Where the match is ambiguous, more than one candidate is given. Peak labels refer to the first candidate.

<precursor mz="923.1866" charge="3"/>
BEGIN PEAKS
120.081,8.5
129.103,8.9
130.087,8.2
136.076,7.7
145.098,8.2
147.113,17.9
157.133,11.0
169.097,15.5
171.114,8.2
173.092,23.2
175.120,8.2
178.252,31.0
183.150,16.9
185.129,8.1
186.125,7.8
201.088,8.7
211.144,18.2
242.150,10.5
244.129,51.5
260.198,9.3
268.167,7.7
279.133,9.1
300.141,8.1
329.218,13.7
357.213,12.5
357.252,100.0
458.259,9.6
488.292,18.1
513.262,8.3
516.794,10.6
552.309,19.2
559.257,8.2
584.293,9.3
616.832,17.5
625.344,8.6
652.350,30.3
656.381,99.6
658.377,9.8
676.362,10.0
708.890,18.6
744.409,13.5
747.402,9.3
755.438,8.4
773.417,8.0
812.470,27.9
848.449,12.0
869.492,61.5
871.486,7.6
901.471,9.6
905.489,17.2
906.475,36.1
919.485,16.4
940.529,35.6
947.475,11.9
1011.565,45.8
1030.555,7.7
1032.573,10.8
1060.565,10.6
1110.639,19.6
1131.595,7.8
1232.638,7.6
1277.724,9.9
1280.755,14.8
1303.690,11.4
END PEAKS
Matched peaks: 120.081 = imm(F), 129.103 = y1-H2O, 130.087 = y1-NH3, 145.098 = a2, 147.113 = y1, 157.133 = AI-CO internal, 169.097 = PA internal, 171.114 = VA internal, 173.092 = b2, 183.150 = PL-CO internal, 185.129 = AI internal, 201.088 = AE internal, 211.144 = PL internal, 242.150 = LAG internal, 244.129 = b3, 260.198 = y2, 268.167 = VPA internal, 329.218 = a4, 357.213 = b4, 357.252 = y3, 458.259 = b5, 488.292 = y4, 656.381 = y6, 755.438 = y7, 812.470 = y8, 848.449 = b9, 869.492 = y9, 901.471 = b10-H2O, 919.485 = b10, 940.529 = y10, 1011.565 = y11, 1032.573 = b11, 1110.639 = y12, 1232.638 = b13, 1280.755 = y14, 1303.690 = b14
Hits:
  TAAITGSFVALAEALAGLVAAGGVPAMPLK	0.99
Modified residues: none
Calculated monoisotopic mass: 2766.5354 Da
Matched intensity: 68%
Backbone bonds with an ion: 21 of 29
Taxon: Moorella thermoacetica
Order not fixed by the main ion series: T1-A2, G6-V9, A12-E13, L15-A16, G17-L18, P25-A26

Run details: Sample species: Moorella thermoacetica ATCC 39073. Recorded for this sample: strain: ATCC 39073. The proteins had been digested by trypsin. MS2 spectra: HCD, acquired on Orbitrap Fusion Lumos.